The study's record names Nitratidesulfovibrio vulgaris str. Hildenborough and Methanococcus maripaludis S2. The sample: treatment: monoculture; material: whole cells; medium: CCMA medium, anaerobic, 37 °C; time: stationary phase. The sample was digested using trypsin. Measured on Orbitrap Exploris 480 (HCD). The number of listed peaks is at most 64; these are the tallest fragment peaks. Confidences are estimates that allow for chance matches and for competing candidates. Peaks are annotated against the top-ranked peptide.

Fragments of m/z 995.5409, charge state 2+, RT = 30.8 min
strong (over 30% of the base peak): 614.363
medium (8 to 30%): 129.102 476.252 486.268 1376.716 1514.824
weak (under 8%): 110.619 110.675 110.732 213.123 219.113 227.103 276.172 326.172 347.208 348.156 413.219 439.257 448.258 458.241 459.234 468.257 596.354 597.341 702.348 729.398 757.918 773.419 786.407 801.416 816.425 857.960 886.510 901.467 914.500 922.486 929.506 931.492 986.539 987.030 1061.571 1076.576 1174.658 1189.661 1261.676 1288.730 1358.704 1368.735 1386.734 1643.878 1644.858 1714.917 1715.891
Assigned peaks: {"y1-H2O": 129.102, "FA internal": 219.113, "EP internal": 227.103, "b2": 276.172, "PEV internal": 326.172, "b3": 347.208, "FAE internal": 348.156, "PEVL internal": 439.257, "a4": 448.258, "b4-H2O": 458.241, "DPRV internal": 468.257, "b4": 476.252, "y5-H2O": 596.354, "y5-NH3": 597.341, "y5": 614.363, "b6": 702.348, "y6": 729.398, "y13 2+": 757.918, "a7": 773.419, "b7": 801.416, "y7": 816.425, "y15 2+": 857.960, "a8": 886.510, "b8": 914.500, "b16 2+": 922.486, "y8": 929.506, "y16 2+": 931.492, "parent-H2O 2+": 986.539, "parent-NH3 2+": 987.030, "b9": 1061.571, "y9": 1076.576, "b10": 1174.658, "y10": 1189.661, "b11": 1261.676, "y11": 1288.730, "b12-H2O": 1358.704, "b12": 1376.716, "y13": 1514.824, "y14": 1643.878, "y15": 1714.917}
Top hit: KFAEPEVLFLSDPRVDK (very high)
Monoisotopic mass: 1989.0571 Da; Explained intensity: 90%; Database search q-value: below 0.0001; From protein: Small ribosomal subunit protein uS2 (rps2, Q6LZG2); Position in protein: 109-125; Organism: Methanococcus maripaludis